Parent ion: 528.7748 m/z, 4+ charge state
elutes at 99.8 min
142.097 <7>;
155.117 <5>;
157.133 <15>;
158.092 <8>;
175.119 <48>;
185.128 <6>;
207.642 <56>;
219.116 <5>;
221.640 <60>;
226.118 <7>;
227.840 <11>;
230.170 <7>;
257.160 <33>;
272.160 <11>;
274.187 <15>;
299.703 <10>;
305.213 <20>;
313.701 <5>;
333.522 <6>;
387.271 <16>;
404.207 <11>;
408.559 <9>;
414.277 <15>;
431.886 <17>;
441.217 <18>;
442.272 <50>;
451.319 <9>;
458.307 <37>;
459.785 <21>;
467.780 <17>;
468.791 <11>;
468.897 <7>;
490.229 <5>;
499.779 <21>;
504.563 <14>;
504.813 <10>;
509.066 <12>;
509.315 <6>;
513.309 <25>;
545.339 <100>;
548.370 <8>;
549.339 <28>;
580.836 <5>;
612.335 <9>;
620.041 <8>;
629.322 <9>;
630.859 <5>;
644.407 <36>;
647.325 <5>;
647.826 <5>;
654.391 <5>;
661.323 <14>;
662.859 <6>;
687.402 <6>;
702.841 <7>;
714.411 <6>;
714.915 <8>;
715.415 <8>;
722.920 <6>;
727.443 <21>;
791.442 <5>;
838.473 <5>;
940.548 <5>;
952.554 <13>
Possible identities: {"(+304.21)-HAIM(+15.99)RS(+79.97)PQM(+15.99)VSAIVR": "secure"}
Explained intensity: 62%
Bond coverage: 10 of 14
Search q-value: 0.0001
From protein: Catenin beta-1 (CTNNB1, P35222)
Residues: 186-200
Assignments: 545.339 [y5+] | 221.640 [b1++] | 442.272 [b1+] | 175.119 [y1+] | 458.307 [y4+] | 644.407 [y6+] | 257.160 [b2++] | 513.309 [b2+] | 499.779 [b6-H3PO4++] | 727.443 [y7-CH4SO+] | 305.213 [intact tag] | 441.217 [b8+++] | 387.271 [y3+] | 274.187 [y2+] | 157.133 [AI-CO internal] | 414.277 [a1+] | 661.323 [b8++] | 952.554 [y9-CH4SO+] | 272.160 [SAI internal] | 612.335 [b8-H3PO4++] | 158.092 [y1-NH3+] | 226.118 [PQ internal] | 185.128 [AI internal] | 490.229 [b9+++] | 791.442 [y7+] | 313.701 [b3++]

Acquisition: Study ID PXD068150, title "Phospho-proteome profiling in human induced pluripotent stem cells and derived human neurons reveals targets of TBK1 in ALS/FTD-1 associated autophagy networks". The sample was taken from Homo sapiens. Peptides were generated by digestion with trypsin. MS2 fragmentation method: HCD.